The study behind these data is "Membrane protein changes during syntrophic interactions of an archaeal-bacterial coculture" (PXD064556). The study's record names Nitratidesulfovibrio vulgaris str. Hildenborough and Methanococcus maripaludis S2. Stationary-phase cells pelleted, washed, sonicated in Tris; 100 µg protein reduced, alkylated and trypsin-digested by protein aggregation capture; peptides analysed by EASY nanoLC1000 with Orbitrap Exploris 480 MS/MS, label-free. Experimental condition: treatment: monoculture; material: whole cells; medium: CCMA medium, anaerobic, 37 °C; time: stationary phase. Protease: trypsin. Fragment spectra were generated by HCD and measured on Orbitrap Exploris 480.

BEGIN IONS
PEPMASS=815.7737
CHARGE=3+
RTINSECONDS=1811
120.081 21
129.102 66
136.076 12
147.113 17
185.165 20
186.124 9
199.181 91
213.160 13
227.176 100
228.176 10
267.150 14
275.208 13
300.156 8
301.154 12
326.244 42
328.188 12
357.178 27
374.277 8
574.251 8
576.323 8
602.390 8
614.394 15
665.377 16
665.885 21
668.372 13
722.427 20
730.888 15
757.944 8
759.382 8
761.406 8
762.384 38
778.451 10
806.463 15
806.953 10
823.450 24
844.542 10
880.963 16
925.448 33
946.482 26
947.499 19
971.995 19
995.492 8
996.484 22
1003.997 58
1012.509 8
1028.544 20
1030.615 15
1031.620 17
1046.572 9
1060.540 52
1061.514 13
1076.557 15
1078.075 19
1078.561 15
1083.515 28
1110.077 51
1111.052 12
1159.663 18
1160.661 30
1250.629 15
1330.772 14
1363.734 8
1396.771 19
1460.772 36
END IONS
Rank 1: LIVLDMDGKPIGM(+15.99)VTEDDIVKK (very strong, 99%)
Mods: oxidation on M13
Theoretical neutral mass: 2444.2906 Da
Mass error: +3.5 ppm
Protein's organism: Methanococcus maripaludis
Observed mass: 2444.299 Da
Marked peaks:
m/z 147.113: y1 +K
m/z 275.208: y2 +K
m/z 374.277: y3 +V
m/z 602.390: y5 +DI
m/z 947.499: y8 +TED
m/z 1046.572: y9 +V
m/z 1250.629: y11 +GM(+15.99)
m/z 1363.734: y12 +I
m/z 1460.772: y13 +P
m/z 730.888: y13 2+
m/z 823.450: y15 2+ +GK
m/z 880.963: y16 2+ +D
m/z 946.482: y17 2+ +M
m/z 1003.997: y18 2+ +D
m/z 1060.540: y19 2+ +L
m/z 1110.077: y20 2+ +V
m/z 227.176: b2 +LI
m/z 326.244: b3 +V
m/z 129.102: y1-H2O
m/z 1396.771: y13-CH4SO
m/z 971.995: y18-CH4SO 2+
m/z 995.492: y18-NH3 2+
m/z 1028.544: y19-CH4SO 2+
m/z 1078.075: y20-CH4SO 2+
m/z 199.181: a2
m/z 185.165: int IV-CO
m/z 186.124: int GK
m/z 213.160: int IV
m/z 301.154: int DGK
m/z 328.188: int VLD